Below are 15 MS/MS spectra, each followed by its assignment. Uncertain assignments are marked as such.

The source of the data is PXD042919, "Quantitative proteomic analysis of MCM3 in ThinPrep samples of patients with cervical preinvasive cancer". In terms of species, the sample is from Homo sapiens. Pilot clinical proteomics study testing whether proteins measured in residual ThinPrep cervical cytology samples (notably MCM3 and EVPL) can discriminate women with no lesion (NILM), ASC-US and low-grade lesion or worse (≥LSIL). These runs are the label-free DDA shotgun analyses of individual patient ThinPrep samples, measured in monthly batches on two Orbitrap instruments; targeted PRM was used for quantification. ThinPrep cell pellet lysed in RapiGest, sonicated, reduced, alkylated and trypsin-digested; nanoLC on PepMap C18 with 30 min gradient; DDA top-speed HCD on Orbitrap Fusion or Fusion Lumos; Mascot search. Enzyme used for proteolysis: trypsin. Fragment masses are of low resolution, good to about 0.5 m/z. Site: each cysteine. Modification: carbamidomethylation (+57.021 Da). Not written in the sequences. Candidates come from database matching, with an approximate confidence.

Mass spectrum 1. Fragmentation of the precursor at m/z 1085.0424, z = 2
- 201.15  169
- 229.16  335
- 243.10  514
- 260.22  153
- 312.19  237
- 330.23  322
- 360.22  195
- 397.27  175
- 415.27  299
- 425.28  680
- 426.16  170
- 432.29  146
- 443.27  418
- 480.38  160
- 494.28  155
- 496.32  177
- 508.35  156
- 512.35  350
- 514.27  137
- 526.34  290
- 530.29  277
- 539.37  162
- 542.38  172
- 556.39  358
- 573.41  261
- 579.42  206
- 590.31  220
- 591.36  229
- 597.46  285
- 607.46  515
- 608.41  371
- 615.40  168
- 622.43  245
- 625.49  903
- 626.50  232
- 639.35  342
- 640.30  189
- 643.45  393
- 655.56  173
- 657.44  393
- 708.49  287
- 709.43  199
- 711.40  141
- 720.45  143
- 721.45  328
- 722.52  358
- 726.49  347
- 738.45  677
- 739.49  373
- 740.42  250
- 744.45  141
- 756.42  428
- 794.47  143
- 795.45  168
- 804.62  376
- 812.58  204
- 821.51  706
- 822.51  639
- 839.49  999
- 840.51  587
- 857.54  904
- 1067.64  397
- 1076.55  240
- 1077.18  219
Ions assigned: -
Proposed peptides: unassigned

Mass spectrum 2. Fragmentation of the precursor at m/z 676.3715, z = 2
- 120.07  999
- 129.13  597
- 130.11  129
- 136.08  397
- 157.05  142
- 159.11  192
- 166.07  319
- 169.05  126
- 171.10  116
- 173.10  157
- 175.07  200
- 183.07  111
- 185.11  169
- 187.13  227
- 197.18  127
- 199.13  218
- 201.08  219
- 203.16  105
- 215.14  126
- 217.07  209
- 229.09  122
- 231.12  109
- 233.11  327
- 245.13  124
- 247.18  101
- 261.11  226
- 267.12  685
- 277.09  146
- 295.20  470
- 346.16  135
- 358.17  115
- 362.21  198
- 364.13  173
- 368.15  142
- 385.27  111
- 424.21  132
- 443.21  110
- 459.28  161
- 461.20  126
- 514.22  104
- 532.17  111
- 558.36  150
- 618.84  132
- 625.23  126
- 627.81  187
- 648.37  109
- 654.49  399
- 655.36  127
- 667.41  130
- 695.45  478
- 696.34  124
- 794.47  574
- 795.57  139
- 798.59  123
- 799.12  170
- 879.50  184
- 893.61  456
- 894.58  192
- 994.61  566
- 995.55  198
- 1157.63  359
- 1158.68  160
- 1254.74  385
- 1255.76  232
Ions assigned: 120.07 (immonium F), 136.08 (immonium Y), 171.10 (y1-H2O+), 358.17 (b3+), 385.27 (y3+), 459.28 (b4+), 558.36 (b5+), 627.81 (y10++), 667.41 (prec-H2O++), 695.45 (y5+), 696.34 (y5+ iso1), 794.47 (y6+), 795.57 (y6+ iso1), 893.61 (y7+), 894.58 (y7+ iso1), 994.61 (y8+), 995.55 (y8+ iso1), 1157.63 (y9+), 1158.68 (y9+ iso1), 1254.74 (y10+), 1255.76 (y10+ iso1)
Proposed peptides:
#1 PPYTVVYFPVR(me) (0.60)
#2 something else (0.40)

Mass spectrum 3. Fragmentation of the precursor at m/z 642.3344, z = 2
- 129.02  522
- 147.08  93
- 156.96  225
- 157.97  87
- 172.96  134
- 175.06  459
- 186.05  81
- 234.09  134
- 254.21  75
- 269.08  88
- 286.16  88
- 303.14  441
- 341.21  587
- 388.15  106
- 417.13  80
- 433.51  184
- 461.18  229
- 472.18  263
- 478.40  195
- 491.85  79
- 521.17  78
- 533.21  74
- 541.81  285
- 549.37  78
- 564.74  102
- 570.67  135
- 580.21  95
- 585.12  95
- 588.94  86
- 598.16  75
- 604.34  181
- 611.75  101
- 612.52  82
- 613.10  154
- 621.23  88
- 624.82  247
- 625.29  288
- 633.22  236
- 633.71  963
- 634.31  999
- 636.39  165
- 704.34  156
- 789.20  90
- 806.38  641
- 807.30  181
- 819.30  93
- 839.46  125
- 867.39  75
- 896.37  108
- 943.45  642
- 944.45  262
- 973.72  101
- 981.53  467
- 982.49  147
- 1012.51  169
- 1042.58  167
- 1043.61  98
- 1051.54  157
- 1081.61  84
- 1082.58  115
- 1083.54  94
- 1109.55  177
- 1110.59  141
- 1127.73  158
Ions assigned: 175.06 (y1+), 286.16 (y2-NH3+), 303.14 (y2+), 341.21 (b3+), 417.13 (y3+), 461.18 (b4-NH3+), 472.18 (y7++), 478.40 (b4+), 580.21 (y4+), 633.71 (prec-H2O++), 634.31 (prec-NH3++), 704.34 (b6+), 806.38 (y6+), 807.30 (y6+ iso1), 839.46 (a7+), 867.39 (b7+), 943.45 (y7+), 944.45 (y7+ iso1), 981.53 (b8+), 982.49 (b8+ iso1), 1109.55 (b9+), 1110.59 (b9+ iso1)
Proposed peptides:
#1 AIRHPQ(deam)YNQR (0.90)
#2 AIRHPQYN(deam)QR (0.05)
Modifications: deamidation on Q6
Chemical formula: C55H86N20O16
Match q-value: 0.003

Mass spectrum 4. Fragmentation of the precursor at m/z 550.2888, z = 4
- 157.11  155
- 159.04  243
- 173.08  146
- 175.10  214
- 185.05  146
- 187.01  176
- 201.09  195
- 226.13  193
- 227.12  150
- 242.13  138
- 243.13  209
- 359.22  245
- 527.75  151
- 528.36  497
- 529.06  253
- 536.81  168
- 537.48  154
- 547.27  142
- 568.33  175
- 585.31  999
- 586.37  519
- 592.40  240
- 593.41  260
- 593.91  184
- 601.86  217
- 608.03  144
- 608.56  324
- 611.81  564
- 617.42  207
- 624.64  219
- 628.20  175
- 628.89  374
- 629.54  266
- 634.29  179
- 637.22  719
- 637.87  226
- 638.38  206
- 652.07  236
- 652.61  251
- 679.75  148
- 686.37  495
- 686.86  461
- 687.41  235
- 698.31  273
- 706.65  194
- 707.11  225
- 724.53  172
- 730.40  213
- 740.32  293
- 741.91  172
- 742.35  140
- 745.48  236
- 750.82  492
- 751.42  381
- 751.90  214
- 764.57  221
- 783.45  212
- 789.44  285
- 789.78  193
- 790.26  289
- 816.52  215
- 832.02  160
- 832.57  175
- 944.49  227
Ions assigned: 157.11 (y1-H2O+), 175.10 (y1+), 226.13 (b2-NH3+), 243.13 (b2+), 359.22 (y3+), 536.81 (y9++), 585.31 (b5+), 593.41 (y10++), 617.42 (y5+), 628.89 (y11++), 686.37 (y12++), 698.31 (b6+), 745.48 (y6+), 750.82 (y13++), 816.52 (y7+), 944.49 (y8+)
Proposed peptides:
#1 NKLNDLEDALQQAKE(me)DLAR (0.55)
#2 NKLNDLEDALQQAKED(me)LAR (0.30)
#3 NKLNDLEDALQQAK(me)EDLAR (0.05)

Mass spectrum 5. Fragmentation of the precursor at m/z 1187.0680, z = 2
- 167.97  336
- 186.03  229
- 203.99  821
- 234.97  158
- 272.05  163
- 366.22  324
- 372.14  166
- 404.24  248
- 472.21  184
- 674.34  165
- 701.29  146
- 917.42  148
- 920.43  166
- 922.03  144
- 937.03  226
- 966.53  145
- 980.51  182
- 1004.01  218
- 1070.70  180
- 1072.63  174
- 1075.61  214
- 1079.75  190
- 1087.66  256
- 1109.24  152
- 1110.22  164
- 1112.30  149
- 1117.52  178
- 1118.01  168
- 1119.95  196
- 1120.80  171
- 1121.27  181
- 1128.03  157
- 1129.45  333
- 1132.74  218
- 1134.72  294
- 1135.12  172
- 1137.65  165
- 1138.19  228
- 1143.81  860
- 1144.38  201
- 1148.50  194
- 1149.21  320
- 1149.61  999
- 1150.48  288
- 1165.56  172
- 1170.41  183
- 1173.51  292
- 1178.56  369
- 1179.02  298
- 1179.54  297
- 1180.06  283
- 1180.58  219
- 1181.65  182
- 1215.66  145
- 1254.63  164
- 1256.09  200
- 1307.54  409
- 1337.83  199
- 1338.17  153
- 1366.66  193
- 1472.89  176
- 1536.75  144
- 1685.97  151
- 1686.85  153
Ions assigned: 272.05 (b3+), 404.24 (y4+), 674.34 (b6+), 1307.54 (y11+), 1536.75 (y13+)
Proposed peptides:
#1 AEAESWYQTKYEELQITAGR (0.40)
#2 something else (0.60)

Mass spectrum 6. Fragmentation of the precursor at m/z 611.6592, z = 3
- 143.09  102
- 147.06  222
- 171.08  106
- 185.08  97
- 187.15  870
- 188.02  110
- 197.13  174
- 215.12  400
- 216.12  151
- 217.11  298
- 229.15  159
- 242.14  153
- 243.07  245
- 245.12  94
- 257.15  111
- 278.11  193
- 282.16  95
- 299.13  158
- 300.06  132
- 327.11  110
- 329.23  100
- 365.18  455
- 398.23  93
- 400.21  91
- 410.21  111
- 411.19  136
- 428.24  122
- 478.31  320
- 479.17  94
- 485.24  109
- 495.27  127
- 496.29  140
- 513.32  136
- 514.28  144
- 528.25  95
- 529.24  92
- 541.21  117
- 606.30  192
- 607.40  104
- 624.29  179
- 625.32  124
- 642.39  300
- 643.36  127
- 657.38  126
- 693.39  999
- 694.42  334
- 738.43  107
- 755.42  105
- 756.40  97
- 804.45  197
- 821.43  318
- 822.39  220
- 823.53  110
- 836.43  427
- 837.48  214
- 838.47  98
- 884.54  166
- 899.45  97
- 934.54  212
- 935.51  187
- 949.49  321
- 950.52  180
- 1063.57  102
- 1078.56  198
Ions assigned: 147.06 (y1+), 187.15 (a2+), 197.13 (b2-H2O+), 215.12 (b2+), 327.11 (b3-NH3+), 365.18 (y3+), 398.23 (b4-NH3+), 411.19 (y7++), 478.31 (y4+), 479.17 (y4+ iso1), 528.25 (b5+), 606.30 (y5+), 657.38 (b6+), 693.39 (y6+), 694.42 (y6+ iso1), 821.43 (y7+), 899.45 (b8+), 934.54 (y8+), 1063.57 (y9+)
Proposed peptides:
#1 TLQ(deam)ALEIELQSQLAM(ox)K (0.98)
Modifications: deamidation on Q3 and oxidation on M15
Chemical formula: C79H137N19O28S
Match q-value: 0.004

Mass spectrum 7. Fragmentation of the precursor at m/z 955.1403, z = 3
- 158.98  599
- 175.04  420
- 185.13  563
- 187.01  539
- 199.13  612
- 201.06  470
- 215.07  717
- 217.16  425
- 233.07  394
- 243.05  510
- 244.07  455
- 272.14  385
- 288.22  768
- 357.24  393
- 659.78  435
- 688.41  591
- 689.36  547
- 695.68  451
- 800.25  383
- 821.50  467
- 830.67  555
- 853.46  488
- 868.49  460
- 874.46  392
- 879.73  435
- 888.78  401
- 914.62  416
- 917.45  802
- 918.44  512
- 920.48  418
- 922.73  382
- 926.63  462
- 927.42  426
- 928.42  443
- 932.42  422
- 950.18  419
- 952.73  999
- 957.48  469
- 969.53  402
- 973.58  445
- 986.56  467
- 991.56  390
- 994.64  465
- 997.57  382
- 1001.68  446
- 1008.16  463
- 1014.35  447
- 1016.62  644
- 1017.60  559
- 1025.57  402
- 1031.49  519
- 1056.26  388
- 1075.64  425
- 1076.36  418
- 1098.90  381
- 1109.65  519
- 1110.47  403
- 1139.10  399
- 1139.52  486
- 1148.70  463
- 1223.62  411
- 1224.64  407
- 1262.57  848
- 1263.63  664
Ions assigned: 175.04 (y1+), 215.07 (b2+), 272.14 (b3+), 288.22 (y2+), 688.41 (y6+), 695.68 (b13++), 917.45 (y8+), 918.44 (y8+ iso1), 1016.62 (y9+), 1031.49 (b19++), 1262.57 (y11+), 1263.63 (y11+ iso1)
Proposed peptides:
#1 TLGLYGKDQQE(me)AALVDMVNDGVEDLR (0.20)
#2 TLGLYGKD(me)QQEAALVDMVNDGVEDLR (0.10)
#3 something else (0.70)

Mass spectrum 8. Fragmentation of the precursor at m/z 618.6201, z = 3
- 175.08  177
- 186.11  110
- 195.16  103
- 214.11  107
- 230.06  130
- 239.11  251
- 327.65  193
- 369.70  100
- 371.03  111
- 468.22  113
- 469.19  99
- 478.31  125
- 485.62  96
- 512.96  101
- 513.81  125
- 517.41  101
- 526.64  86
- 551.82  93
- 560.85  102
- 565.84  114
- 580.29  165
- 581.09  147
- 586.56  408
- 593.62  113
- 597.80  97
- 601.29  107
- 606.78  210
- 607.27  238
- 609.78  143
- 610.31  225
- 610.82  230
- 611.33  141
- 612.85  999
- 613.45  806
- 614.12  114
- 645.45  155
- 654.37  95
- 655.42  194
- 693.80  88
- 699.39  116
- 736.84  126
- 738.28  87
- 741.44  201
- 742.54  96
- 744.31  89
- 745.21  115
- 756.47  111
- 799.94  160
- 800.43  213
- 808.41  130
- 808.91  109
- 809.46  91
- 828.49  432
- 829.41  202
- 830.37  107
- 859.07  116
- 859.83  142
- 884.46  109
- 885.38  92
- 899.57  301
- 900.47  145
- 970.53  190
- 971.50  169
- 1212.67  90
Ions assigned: 239.11 (b2+), 468.22 (b4+), 478.31 (b10++), 513.81 (b11++), 517.41 (y4+), 606.78 (y12++), 612.85 (prec-H2O+++), 654.37 (y5+), 693.80 (y14++), 699.39 (b7+), 741.44 (y6+), 742.54 (y6+ iso1), 744.31 (y15++), 756.47 (b8+), 808.41 (y16++), 828.49 (y7+), 829.41 (y7+ iso1), 859.07 (y17++), 884.46 (b9+), 899.57 (y8+), 900.47 (y8+ iso1), 970.53 (y9+), 1212.67 (y12+)
Proposed peptides:
#1 HTQTSSGGQAASSHE(me)QAR (0.85)
#2 something else (0.15)
Modifications: methylation on E15
Chemical formula: C72H116N28O30
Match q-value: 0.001

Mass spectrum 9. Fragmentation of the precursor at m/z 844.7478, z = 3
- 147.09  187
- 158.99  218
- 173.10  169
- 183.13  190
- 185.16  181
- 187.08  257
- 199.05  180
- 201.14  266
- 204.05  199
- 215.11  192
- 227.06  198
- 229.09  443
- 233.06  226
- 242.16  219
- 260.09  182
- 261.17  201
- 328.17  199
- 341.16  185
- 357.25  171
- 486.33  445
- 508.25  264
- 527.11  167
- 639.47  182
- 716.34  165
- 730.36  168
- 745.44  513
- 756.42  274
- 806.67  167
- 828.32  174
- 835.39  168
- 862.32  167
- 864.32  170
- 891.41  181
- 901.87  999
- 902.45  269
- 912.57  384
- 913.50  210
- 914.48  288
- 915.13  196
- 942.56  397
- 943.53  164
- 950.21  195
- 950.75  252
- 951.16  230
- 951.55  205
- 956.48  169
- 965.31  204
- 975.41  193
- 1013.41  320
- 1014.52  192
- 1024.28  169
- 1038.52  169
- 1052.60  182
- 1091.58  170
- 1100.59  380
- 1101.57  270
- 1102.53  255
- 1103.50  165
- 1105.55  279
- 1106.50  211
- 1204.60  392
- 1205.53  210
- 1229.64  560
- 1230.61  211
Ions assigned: -
Proposed peptides: unknown

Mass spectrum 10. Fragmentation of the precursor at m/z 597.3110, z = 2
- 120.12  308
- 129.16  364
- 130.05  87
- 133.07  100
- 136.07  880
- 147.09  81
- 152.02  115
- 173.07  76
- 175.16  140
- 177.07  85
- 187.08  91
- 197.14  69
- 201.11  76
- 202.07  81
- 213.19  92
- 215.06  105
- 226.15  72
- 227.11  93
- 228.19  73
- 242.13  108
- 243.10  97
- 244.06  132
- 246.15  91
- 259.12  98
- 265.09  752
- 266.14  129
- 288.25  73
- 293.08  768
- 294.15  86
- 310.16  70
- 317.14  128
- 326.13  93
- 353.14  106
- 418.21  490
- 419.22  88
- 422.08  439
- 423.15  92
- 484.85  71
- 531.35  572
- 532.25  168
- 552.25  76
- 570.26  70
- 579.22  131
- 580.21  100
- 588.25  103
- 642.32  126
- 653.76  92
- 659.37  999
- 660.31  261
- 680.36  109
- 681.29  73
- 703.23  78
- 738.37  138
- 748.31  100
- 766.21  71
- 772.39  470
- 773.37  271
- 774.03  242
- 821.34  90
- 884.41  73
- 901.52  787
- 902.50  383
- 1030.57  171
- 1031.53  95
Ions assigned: 246.15 (y2+), 265.09 (a2+), 293.08 (b2+), 317.14 (y3+), 418.21 (y4+), 419.22 (y4+ iso1), 422.08 (b3+), 423.15 (b3+ iso1), 531.35 (y5+), 532.25 (y5+ iso1), 588.25 (prec-H2O++), 642.32 (y6-NH3+), 659.37 (y6+), 660.31 (y6+ iso1), 772.39 (y7+), 773.37 (y7+ iso1), 884.41 (y8-NH3+), 901.52 (y8+), 902.50 (y8+ iso1), 1030.57 (y9+), 1031.53 (y9+ iso1)
Proposed peptides:
#1 YEELQITAGR(me) (0.45)
#2 YEELQVTVGR (0.15)
#3 something else (0.40)

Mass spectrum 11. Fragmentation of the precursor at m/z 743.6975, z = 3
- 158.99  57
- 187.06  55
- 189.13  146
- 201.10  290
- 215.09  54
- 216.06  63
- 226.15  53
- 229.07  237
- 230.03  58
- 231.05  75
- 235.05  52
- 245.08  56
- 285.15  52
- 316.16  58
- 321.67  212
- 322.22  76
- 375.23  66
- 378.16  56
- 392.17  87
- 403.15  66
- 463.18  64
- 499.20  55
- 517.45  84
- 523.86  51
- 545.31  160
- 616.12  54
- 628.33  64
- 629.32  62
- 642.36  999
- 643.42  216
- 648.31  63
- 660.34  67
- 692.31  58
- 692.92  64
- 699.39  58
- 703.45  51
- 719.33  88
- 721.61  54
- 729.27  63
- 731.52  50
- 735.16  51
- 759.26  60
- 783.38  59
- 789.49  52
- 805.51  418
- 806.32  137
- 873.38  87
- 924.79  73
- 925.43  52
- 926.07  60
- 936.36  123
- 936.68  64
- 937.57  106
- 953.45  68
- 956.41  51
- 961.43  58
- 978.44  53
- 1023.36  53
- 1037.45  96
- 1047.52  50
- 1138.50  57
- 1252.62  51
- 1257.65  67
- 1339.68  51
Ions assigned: 189.13 (y1+), 201.10 (a2+), 229.07 (b2+), 321.67 (y6++), 375.23 (y3+), 392.17 (b3+), 463.18 (b4+), 545.31 (y5+), 642.36 (y6+), 643.42 (y6+ iso1), 660.34 (b6-H2O+), 805.51 (y7+), 806.32 (y7+ iso1), 873.38 (b8-NH3+), 936.36 (y8+), 1037.45 (y9+), 1138.50 (y10+), 1252.62 (y12+), 1339.68 (y13+)
Proposed peptides:
#1 DLYANTVLSGGTTMYPGIADR(me) (0.75)
#2 DLYANTVLSGGTTMYPGIAD(me)R (0.15)

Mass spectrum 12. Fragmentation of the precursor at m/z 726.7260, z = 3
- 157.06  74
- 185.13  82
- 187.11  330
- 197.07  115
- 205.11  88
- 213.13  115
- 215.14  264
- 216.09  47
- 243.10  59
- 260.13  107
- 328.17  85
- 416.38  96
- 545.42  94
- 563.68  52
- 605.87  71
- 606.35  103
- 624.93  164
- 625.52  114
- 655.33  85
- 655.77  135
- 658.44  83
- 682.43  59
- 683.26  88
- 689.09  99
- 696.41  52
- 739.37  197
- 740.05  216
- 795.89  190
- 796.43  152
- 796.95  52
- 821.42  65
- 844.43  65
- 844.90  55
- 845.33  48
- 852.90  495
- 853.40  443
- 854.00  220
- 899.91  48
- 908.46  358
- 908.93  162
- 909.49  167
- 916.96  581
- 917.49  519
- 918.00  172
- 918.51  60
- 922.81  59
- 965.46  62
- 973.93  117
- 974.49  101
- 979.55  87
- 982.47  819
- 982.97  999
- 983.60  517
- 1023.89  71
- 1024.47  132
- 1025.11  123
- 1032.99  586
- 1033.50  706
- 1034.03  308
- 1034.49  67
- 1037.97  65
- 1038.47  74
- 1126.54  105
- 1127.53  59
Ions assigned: 157.06 (y1-H2O+), 187.11 (a2+), 197.07 (b2-H2O+), 215.14 (b2+), 328.17 (b3-H2O+), 545.42 (y4+), 624.93 (y10++), 658.44 (y5+), 682.43 (y11++), 683.26 (b6-H2O+ or y17-H2O+++), 689.09 (y17+++), 739.37 (y12++), 795.89 (y13++), 821.42 (y6+), 852.90 (y14++), 908.46 (y7+), 916.96 (y15++), 979.55 (y8+), 982.97 (y16++), 1033.50 (y17++)
Proposed peptides:
#1 ITMQNLNDRLASYLE(me)KVR (0.40)
#2 ITMQNLNDRLASYLEK(me)VR (0.40)
#3 ITMQNLNDRLASYLEKVR(me) (0.10)

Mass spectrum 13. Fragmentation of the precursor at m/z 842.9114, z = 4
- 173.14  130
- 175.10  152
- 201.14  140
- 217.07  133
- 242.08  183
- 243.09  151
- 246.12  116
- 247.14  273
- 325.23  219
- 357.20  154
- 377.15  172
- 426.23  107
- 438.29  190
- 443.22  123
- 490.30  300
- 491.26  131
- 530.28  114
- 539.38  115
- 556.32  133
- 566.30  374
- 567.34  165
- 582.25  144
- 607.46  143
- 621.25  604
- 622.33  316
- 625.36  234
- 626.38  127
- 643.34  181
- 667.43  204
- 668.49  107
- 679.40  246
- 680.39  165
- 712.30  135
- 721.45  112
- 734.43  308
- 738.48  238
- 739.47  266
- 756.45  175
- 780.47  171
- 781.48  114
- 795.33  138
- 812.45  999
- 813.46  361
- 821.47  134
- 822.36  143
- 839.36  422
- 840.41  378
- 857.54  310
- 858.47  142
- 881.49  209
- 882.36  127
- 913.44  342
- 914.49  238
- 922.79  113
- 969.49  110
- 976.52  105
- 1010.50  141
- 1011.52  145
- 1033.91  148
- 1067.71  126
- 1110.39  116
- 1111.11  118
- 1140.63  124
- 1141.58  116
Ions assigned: 175.10 (y1+), 246.12 (y2+), 377.15 (y3+), 490.30 (y4+), 491.26 (y4+ iso1), 621.25 (y5+), 622.33 (y5+ iso1), 734.43 (y6+), 739.47 (b6+), 756.45 (b13++), 881.49 (y7+), 969.49 (a8+), 1010.50 (y8+)
Proposed peptides:
#1 VIEHIM(ox)E(me)DLDTNADKQLSFEEFIMLMAR (0.40)
#2 VIE(me)HIM(ox)EDLDTNADKQLSFEEFIMLMAR (0.20)
#3 VIEHIM(ox)ED(me)LDTNADKQLSFEEFIMLMAR (0.10)
#4 something else (0.30)

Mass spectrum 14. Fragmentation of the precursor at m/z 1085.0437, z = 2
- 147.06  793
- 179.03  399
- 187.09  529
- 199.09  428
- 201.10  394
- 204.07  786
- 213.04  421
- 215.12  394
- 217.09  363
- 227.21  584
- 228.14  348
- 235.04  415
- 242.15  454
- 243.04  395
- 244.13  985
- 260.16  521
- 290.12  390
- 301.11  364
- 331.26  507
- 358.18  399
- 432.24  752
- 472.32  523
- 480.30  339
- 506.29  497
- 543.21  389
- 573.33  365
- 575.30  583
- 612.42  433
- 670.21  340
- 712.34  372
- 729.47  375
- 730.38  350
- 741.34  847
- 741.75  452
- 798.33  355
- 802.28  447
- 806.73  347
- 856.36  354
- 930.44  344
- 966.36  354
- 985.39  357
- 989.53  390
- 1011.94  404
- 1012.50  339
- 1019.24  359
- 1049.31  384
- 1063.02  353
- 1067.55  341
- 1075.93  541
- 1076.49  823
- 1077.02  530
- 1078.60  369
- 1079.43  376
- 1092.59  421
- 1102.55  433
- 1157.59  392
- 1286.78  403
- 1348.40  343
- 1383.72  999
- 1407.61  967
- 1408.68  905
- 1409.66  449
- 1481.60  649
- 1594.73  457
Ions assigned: 147.06 (y1+), 217.09 (b2-H2O+), 235.04 (b2+), 242.15 (y2-H2O+), 260.16 (y2+), 331.26 (y3+), 432.24 (y4+), 575.30 (y5+), 712.34 (b6+), 729.47 (y13++), 1075.93 (prec-H2O++), 1481.60 (b13+), 1594.73 (b14+)
Proposed peptides:
#1 AYTNFDAERDALNIE(me)TAIK (0.90)
Modifications: methylation on E15
Chemical formula: C95H149N25O33
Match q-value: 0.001

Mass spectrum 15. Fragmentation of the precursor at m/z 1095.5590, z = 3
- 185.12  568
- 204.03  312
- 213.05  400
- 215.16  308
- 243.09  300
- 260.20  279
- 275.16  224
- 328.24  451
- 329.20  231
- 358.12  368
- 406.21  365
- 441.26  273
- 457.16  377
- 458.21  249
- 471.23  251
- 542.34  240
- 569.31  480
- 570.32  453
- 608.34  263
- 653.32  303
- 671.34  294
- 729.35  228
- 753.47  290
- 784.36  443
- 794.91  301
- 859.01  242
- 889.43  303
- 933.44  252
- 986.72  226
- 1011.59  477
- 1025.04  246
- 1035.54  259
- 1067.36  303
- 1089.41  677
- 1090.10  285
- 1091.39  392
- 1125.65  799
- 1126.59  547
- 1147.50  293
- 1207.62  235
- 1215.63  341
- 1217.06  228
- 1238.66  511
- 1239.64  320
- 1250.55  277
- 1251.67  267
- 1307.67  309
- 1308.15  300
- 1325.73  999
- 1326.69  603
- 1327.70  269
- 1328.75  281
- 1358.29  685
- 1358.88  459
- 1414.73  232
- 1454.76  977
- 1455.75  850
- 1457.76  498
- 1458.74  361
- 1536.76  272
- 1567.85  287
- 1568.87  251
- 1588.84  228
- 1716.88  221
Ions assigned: 185.12 (a2+), 213.05 (b2+), 275.16 (y2+), 328.24 (b3+), 406.21 (y3+), 457.16 (b4+), 542.34 (a5+), 569.31 (y4+), 608.34 (b11++), 653.32 (y16+++ or b6-H2O+), 671.34 (b6+), 729.35 (b13++ or y18+++), 753.47 (y6+), 784.36 (b7+), 794.91 (b14++), 859.01 (b15++), 986.72 (y25+++), 1011.59 (y8+), 1025.04 (y26+++), 1035.54 (y17++), 1126.59 (y9+), 1207.62 (y20++), 1215.63 (b11+), 1239.64 (y10+), 1307.67 (y22++), 1326.69 (y11+), 1327.70 (y11+ iso1), 1328.75 (b12+), 1358.29 (y23++), 1358.88 (b24++), 1414.73 (y24++), 1455.75 (y12+), 1457.76 (b13+), 1458.74 (b13+ iso1), 1536.76 (y26++), 1588.84 (b14+), 1716.88 (b15+)
Proposed peptides:
#1 VLDELTLSKTDLEMQIESLN(deam)EELAYMKK (0.75)
#2 VLDELTLSKTDLEMQIESLNEELAYMKK picked at isotope +1 (0.10)
#3 something else (0.15)